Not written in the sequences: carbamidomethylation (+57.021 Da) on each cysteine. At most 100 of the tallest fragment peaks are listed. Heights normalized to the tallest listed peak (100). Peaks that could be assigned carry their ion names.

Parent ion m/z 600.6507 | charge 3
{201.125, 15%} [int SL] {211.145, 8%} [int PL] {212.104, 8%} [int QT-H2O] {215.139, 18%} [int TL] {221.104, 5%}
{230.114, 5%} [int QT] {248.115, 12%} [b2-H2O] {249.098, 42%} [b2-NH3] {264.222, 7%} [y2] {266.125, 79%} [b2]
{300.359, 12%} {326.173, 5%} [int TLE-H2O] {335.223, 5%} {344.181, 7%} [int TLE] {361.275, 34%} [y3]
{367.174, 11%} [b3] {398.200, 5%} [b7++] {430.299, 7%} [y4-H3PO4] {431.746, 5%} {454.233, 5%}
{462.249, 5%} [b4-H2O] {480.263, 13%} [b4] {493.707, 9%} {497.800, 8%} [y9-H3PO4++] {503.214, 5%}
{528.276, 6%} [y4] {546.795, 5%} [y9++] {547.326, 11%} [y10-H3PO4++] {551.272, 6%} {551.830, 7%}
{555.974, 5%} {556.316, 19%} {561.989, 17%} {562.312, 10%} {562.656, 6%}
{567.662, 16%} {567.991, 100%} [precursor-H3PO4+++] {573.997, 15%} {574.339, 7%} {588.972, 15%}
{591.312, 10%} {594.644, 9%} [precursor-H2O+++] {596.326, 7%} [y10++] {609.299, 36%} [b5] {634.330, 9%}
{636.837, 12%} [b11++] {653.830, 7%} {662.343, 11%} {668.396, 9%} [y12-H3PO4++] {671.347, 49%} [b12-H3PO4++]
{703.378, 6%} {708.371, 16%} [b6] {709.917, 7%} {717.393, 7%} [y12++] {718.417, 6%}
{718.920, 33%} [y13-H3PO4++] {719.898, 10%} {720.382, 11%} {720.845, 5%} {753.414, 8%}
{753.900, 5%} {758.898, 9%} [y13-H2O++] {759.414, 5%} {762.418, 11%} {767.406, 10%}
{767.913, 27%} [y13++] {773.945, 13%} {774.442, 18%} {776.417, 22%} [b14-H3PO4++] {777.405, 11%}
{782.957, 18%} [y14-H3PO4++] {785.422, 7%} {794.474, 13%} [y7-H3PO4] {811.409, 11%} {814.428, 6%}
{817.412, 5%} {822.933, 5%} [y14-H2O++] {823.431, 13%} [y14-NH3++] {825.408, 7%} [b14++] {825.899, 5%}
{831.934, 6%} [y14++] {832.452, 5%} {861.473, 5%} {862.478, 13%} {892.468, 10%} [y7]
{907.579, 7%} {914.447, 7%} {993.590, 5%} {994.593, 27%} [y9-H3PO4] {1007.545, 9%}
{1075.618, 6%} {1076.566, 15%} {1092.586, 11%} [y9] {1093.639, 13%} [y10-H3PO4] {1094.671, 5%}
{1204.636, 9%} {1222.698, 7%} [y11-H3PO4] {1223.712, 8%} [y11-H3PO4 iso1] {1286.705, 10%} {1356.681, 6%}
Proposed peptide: HQTLEVSLSR[+6.0201]DS[+79.9663]PLK[+4.0251]
Match confidence: near certain
Modified residues: a heavy SILAC label on R10, phosphorylation on S12 and a SILAC label on K15; Molecular formula: C67[13C]6H121[2H]4N22O28P; Calculated monoisotopic mass: 1798.9224 Da; Mass error: +4.4 ppm; Matched intensity: 63%; From protein: NFATC2-interacting protein (NFATC2IP, Q8NCF5); Protein positions: 358-372; Protein's organism: Homo sapiens; Observed mass: 1798.930 Da; Order taken from the database: S9-D11

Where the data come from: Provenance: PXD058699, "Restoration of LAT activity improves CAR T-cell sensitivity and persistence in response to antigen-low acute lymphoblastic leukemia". This sample is of Homo sapiens origin. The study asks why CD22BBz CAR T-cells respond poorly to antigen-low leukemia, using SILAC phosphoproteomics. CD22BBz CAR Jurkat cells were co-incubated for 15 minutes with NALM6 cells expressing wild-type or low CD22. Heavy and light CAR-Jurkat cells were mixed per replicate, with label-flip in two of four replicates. Recorded for this sample: strain: Jurkat (CD22BBz CAR clone) co-incubated with NALM6; material: cells; time: 15 min co-incubation; extract: phosphopeptides (TiO2 and Fe-NTA enrichment); fraction: high pH fraction 11. The digesting enzyme was trypsin. The instrument in this experiment was Q Exactive HF-X; ions were fragmented by HCD.